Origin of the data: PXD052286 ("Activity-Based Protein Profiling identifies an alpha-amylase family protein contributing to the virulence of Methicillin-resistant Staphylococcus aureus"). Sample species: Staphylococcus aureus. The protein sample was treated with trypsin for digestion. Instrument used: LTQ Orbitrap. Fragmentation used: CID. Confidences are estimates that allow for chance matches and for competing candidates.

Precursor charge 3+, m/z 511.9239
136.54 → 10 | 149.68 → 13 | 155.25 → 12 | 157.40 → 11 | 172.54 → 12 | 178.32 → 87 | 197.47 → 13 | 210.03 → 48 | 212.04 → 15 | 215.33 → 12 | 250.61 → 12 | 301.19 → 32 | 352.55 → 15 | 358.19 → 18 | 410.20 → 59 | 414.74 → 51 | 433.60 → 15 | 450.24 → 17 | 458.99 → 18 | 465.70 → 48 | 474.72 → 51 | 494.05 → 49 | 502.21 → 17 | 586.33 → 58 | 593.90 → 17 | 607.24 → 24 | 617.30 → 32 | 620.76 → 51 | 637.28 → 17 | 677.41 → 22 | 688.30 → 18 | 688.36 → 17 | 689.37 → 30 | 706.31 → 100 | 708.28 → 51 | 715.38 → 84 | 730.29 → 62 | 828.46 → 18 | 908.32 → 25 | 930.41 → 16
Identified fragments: 301.19 [y3] | 358.19 [y6^2+] | 414.74 [y7^2+] | 586.33 [y5] | 607.24 [b5] | 688.30 [b6-18] | 706.31 [b6] | 715.38 [y6] | 828.46 [y7]
Ranked matches:
1. QAYEDVIEWVGPK (fairly confident, 90%)
Modifications: none; Elemental formula: C71H104N16O22; Monoisotopic mass: 1532.7511 Da; Cleavages seen: 5 of 12; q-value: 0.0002; Neutral mass: 1532.750 Da